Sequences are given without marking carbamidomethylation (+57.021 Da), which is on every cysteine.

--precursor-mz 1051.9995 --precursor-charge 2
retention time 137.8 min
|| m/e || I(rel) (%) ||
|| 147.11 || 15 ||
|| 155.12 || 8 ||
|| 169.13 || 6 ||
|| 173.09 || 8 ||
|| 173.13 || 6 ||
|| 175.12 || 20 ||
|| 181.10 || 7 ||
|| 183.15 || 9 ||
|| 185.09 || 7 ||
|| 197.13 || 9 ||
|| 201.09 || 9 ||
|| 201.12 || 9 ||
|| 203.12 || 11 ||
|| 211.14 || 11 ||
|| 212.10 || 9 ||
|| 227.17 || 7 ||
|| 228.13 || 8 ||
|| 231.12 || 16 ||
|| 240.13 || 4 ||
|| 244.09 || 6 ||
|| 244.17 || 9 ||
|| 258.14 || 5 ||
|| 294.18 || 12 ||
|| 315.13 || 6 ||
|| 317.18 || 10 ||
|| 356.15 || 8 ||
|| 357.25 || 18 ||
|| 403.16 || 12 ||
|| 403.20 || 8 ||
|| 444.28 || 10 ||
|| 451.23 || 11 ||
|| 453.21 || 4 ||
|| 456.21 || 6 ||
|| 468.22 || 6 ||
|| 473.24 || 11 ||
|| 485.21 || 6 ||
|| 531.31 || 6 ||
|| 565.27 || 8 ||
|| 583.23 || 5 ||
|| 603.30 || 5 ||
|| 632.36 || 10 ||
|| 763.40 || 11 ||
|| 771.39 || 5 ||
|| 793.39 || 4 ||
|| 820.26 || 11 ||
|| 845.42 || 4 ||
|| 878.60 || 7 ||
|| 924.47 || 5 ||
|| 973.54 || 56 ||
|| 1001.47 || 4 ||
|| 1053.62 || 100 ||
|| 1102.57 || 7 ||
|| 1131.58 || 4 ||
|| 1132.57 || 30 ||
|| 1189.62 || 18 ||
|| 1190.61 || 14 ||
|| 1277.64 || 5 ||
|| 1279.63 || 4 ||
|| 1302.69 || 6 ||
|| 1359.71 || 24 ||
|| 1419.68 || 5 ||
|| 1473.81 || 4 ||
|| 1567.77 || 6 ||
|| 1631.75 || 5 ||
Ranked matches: {"ATSNVFGM(ox)FPQN(deam)QIQEFK": "40%", "ATSNVFGM(ox)FPQNQ(deam)IQEFK": "15%", "ATSNVFGM(ox)FPQNQIQ(deam)EFK": "10%", "ATSNVFGM(ox)FPQ(deam)NQIQEFK": "10%", "something unlisted": "25%"}
Marked peaks for the leading candidate: y_1 147.11; b_2 173.09; y_2 294.18; b_4-H2O 356.15; b_5-NH3 456.21; b_5 473.24; y_9 1132.57; y_10 1279.63

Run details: The sample was sourced from Schistosoma mansoni. Experimental condition: material: male posterior third (back end); time: adult, 45 days after mouse infection; sex: male. Proteins were proteolysed with trypsin.